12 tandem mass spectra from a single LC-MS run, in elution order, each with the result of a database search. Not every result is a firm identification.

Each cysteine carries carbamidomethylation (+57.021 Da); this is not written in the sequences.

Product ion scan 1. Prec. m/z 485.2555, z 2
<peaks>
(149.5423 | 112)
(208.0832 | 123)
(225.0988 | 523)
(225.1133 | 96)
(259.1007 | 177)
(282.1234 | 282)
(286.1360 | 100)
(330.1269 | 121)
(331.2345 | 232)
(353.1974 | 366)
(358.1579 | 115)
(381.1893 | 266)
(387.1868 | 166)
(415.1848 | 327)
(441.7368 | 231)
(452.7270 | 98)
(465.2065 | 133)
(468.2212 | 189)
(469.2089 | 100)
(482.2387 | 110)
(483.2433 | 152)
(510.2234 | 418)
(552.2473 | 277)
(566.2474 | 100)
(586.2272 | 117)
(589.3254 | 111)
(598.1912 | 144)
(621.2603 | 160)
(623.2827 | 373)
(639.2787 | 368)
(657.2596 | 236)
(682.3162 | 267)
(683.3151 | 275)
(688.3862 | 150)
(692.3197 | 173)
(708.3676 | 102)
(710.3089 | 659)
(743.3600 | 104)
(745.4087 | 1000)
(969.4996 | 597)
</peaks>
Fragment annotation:
- 331.2345: y3+
- 589.3254: y5+
- 688.3862: y6+
- 745.4087: y7+
- 441.7368: y8++
- 225.0988: b2+
- 282.1234: b3+
- 381.1893: b4+
- 510.2234: b5+
- 639.2787: b6+
- 710.3089: b7+
- 621.2603: b6-H2O+
- 482.2387: a5+
- 682.3162: a7+
- 969.4996: prec+
- 415.1848: internal-GVEE
Best hit: SHGVEEALK - near certain, 99%

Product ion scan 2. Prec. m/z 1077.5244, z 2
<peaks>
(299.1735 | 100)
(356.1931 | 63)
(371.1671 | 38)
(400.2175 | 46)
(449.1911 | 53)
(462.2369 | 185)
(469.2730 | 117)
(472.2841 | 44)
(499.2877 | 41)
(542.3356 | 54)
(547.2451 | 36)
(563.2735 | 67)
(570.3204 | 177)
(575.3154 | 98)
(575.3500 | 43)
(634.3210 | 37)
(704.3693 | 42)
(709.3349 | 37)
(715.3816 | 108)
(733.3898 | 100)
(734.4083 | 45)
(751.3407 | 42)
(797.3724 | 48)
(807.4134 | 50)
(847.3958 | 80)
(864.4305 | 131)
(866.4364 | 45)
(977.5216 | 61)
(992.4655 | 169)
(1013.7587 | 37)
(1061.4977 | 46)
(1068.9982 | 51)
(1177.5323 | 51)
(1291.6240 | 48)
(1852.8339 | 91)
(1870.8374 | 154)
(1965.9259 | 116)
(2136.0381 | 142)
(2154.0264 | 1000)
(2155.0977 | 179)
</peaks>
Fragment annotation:
- 462.2369: y3+
- 575.3154: y4+
- 704.3693: y5+
- 1177.5323: y9+
- 1870.8374: y15+
- 992.4655: y16++
- 469.2730: b5+
- 570.3204: b6+
- 733.3898: b7+
- 864.4305: b8+
- 977.5216: b9+
- 1852.8339: y15-H2O+
- 1965.9259: y16-H2O+
- 715.3816: b7-H2O+
- 847.3958: b8-NH3+
- 1068.9982: prec-NH3++
- 2154.0264: prec+
- 400.2175: internal-IGQT
Best hit: AVIGQTYMLTQDEELWEK - near certain, 99%

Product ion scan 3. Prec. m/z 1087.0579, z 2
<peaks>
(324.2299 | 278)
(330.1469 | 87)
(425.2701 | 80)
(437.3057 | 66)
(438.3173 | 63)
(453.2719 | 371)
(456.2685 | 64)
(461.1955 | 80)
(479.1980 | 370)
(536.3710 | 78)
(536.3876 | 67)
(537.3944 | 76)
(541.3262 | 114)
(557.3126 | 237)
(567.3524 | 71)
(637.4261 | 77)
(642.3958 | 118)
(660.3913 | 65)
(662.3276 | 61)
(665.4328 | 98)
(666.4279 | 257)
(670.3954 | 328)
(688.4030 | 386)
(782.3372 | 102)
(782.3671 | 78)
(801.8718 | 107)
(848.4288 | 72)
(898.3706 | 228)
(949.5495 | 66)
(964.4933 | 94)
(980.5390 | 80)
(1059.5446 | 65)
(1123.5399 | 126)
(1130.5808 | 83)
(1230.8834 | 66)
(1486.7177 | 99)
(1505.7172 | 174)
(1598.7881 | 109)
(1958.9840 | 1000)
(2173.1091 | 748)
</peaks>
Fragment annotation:
- 662.3276: y5+
- 1598.7881: y14+
- 688.4030: b7+
- 456.2685: b5-H2O+
- 557.3126: b6-H2O+
- 670.3954: b7-H2O+
- 2173.1091: prec+
Best hit: FVGLGTLPMQAPDLAVQEMR - toss-up, 60%; else another sequence or form - toss-up, 40%

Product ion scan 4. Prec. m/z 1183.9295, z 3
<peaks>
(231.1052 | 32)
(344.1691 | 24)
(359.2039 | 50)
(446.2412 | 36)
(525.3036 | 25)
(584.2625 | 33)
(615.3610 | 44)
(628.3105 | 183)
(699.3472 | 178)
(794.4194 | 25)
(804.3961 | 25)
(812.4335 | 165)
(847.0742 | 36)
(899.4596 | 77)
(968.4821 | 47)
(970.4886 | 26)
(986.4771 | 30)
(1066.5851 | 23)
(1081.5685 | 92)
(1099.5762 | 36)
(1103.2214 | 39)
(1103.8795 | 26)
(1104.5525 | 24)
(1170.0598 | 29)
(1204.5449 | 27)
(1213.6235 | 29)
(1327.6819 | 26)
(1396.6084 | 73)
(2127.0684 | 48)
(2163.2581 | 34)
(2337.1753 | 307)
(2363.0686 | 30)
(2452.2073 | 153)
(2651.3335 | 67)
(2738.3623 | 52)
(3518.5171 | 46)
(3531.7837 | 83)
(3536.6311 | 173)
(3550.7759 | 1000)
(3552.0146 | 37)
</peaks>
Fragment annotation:
- 359.2039: y3+
- 2337.1753: y22+
- 2651.3335: y25+
- 2738.3623: y26+
- 1103.2214: y31+++
- 628.3105: b5+
- 699.3472: b6+
- 812.4335: b7+
- 899.4596: b8+
- 1099.5762: b10+
- 1213.6235: b11+
- 794.4194: b7-H2O+
- 968.4821: b9-H2O+
- 1081.5685: b10-H2O+
Best hit: ELWQAALSSLNPNPTDSCPLYLSHAAVAALPSR - very likely, 90%

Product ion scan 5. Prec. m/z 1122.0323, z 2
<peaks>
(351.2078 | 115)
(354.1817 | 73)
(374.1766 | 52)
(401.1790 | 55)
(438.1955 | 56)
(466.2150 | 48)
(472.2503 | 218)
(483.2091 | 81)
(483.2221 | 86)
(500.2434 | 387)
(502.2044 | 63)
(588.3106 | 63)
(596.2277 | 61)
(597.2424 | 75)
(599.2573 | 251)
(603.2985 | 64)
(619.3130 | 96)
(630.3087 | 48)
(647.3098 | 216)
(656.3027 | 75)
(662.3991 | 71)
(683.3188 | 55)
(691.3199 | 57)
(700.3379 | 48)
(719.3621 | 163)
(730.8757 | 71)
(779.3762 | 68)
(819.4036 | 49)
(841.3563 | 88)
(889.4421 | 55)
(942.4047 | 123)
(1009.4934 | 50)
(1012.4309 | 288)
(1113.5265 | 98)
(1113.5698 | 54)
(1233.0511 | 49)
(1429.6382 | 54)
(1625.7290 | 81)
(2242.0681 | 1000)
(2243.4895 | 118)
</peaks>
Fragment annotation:
- 596.2277: y4+
- 1012.4309: y8+
- 401.1790: b4+
- 500.2434: b5+
- 647.3098: b6+
- 819.4036: b8+
- 483.2221: b5-NH3+
- 700.3379: b7-H2O+
- 472.2503: a5+
- 1113.5265: prec-NH3++
Best hit: TQGNVFATDAILATLMCCTR - very likely, 90%

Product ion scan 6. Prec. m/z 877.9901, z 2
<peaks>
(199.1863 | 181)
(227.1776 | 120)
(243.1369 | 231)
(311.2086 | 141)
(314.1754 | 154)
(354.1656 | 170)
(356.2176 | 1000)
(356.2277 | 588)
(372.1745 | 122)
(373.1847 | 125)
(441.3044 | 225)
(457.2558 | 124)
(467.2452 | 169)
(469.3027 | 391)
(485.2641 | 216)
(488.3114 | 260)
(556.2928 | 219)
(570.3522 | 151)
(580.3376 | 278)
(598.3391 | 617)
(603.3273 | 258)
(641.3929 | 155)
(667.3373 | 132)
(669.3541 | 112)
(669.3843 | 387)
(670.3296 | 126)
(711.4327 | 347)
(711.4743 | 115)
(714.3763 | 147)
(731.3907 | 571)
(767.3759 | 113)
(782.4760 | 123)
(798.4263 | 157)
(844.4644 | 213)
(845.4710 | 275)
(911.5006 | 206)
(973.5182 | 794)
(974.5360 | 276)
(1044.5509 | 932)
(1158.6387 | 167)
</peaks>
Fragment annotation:
- 488.3114: y4+
- 603.3273: y5+
- 731.3907: y6+
- 844.4644: y7+
- 973.5182: y8+
- 1044.5509: y9+
- 227.1776: b2+
- 356.2176: b3+
- 469.3027: b4+
- 598.3391: b5+
- 711.4327: b6+
- 782.4760: b7+
- 911.5006: b8+
- 714.3763: y6-NH3+
- 580.3376: b5-H2O+
- 441.3044: a4+
- 570.3522: a5+
- 354.1656: internal-ELE-H2O
- 372.1745: internal-ELE
Best hit: IIELELAEIQDLLDK - near certain, 99%

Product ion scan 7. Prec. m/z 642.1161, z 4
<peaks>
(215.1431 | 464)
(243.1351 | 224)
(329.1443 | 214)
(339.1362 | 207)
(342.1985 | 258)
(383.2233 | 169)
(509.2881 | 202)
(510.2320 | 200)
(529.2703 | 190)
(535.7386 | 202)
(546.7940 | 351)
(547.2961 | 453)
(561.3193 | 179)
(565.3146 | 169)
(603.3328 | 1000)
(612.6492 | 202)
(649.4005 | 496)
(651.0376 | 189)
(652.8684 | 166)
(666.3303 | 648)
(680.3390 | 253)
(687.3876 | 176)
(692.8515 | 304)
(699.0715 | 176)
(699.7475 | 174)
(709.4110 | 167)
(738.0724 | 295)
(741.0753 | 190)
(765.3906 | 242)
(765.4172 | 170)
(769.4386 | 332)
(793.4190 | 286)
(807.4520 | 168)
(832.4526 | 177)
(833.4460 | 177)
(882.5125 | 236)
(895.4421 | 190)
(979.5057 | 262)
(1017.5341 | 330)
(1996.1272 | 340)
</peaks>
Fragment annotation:
- 529.2703: y5+
- 666.3303: y6+
- 765.3906: y7+
- 979.5057: y9+
- 546.7940: y10++
- 603.3328: y11++
- 652.8684: y12++
- 709.4110: y13++
- 1996.1272: y19+
- 699.0715: y20+++
- 243.1351: b2+
- 1017.5341: b10-H2O+
- 215.1431: a2+
- 547.2961: y10++ 13C
Best hit: ELIDVAHSLGIIVLLDVVHSHASK - very likely, 90%

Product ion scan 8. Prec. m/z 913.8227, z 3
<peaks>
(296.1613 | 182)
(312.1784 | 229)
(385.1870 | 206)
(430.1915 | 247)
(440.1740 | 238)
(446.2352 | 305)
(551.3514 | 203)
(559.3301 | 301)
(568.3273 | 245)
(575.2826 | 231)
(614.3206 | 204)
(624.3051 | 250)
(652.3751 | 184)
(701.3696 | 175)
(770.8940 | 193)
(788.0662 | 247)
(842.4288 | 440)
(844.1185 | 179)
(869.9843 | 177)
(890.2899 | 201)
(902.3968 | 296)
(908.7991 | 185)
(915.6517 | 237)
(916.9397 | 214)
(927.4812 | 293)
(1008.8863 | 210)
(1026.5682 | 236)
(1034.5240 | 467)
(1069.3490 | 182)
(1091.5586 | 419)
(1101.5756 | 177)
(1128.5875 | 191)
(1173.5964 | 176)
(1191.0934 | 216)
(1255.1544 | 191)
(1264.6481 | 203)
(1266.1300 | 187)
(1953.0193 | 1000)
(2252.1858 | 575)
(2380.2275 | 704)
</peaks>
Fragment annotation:
- 927.4812: y16++
- 1953.0193: y17+
- 1034.5240: y18++
- 2252.1858: y20+
- 2380.2275: y21+
- 1255.1544: y22-H2O++
Best hit: LVFKALDVDASGFIEEEELKFVLK - toss-up, 60%; else another sequence or form - toss-up, 40%

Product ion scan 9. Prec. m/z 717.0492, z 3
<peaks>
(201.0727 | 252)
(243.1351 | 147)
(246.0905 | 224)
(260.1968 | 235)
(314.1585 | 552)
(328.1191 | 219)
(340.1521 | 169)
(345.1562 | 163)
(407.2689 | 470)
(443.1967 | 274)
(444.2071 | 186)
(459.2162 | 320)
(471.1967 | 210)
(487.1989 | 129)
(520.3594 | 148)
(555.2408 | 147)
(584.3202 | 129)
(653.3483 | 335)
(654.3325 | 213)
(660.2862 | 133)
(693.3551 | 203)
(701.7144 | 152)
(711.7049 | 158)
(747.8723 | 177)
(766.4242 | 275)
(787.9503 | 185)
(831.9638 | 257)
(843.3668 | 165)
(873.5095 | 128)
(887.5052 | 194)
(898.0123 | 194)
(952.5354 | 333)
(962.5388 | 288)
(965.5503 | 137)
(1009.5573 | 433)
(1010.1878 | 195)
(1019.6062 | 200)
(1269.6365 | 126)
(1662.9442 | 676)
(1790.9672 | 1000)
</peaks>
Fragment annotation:
- 260.1968: y2+
- 407.2689: y3+
- 520.3594: y4+
- 1019.6062: y8+
- 787.9503: y13++
- 1790.9672: y15+
- 952.5354: y16++
- 1009.5573: y17++
- 246.0905: b2+
- 873.5095: y7-H2O+
- 471.1967: b4-NH3+
- 444.2071: internal-NLES
Best hit: MNLESEIEALKEELIFLK - very likely, 90%

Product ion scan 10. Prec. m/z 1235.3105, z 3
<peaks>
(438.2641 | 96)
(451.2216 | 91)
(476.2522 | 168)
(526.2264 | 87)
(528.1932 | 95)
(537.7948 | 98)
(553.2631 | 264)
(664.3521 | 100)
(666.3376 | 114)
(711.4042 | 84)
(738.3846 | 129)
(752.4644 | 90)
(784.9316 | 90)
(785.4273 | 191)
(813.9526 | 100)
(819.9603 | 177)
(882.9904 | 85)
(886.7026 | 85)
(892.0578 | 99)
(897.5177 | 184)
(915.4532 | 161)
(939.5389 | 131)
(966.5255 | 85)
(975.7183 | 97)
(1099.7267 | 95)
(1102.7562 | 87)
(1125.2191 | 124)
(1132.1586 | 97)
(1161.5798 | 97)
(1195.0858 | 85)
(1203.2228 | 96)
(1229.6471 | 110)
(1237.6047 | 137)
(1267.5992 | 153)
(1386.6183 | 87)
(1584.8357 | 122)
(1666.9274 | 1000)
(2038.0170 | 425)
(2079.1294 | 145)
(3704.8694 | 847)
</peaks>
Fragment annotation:
- 553.2631: y4+
- 666.3376: y5+
- 2038.0170: y18+
- 1666.9274: b14+
- 2079.1294: b18+
- 537.7948: b9-H2O++
- 711.4042: b12-H2O++
- 1229.6471: prec-NH3+++
- 476.2522: internal-YLAQ
Best hit: KSPVLQYLYYLAQVPIAMSPLSNNSLFLEYNK - toss-up, 60%; else another sequence or form - toss-up, 40%

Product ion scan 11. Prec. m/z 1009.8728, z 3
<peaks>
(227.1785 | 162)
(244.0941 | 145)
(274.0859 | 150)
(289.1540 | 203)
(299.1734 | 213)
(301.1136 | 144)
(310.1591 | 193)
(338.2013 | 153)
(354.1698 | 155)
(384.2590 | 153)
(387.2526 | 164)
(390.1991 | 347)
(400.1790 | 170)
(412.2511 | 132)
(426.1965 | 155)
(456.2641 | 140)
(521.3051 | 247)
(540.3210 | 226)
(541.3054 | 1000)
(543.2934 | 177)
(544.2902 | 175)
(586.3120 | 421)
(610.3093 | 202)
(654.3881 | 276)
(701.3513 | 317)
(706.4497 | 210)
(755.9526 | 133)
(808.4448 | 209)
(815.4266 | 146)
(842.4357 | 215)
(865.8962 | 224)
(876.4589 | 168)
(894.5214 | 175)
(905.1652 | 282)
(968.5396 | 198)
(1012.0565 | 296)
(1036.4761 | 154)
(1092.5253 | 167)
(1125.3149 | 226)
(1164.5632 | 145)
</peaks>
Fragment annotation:
- 390.1991: y3+
- 586.3120: y5+
- 701.3513: y6+
- 1092.5253: y9+
- 299.1734: b3+
- 412.2511: b4+
- 543.2934: b5+
- 968.5396: b10+
- 384.2590: a4+
- 400.1790: internal-EAQA
Best hit: QGIIMPGTGLILLEAQAATGFMIDPVENK - very likely, 90%

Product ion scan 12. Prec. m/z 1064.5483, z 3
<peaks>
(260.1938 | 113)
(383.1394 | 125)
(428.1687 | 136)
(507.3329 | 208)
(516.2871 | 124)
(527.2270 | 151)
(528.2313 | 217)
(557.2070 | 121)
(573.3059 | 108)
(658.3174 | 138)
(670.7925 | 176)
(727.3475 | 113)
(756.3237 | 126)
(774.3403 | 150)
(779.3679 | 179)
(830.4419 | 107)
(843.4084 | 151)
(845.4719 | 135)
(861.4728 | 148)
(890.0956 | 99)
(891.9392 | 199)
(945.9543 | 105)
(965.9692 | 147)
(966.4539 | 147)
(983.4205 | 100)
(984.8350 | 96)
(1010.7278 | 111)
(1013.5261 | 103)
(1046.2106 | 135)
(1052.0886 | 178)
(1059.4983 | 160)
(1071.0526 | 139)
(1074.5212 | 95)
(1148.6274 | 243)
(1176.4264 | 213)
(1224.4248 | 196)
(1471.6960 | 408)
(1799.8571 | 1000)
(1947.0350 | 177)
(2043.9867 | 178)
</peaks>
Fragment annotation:
- 260.1938: y2+
- 1148.6274: y10+
- 774.3403: b7+
- 1471.6960: b14+
- 1799.8571: b17+
- 2043.9867: b19+
- 845.4719: y7-NH3+
- 756.3237: b7-H2O+
Best hit: EPTMDISPETVGTLSQIMLSQAQEVFVLK - toss-up, 60%; else another sequence or form - toss-up, 40%

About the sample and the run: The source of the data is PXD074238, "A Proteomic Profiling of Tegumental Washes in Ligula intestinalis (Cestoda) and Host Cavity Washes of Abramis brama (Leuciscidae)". The study characterises the host–parasite interface between Ligula intestinalis plerocercoids and their fish host, the common bream. Proteomes of tegumental washes from the parasite surface and of body cavity washes from infected and uninfected bream were compared, with each sample run in duplicate. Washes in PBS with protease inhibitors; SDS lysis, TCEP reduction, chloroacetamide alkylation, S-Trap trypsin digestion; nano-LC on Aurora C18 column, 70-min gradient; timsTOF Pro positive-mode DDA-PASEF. Conditions of this sample: extract: PBS wash with protease inhibitors. Digested with trypsin. Analysis was carried out on timsTOF Pro.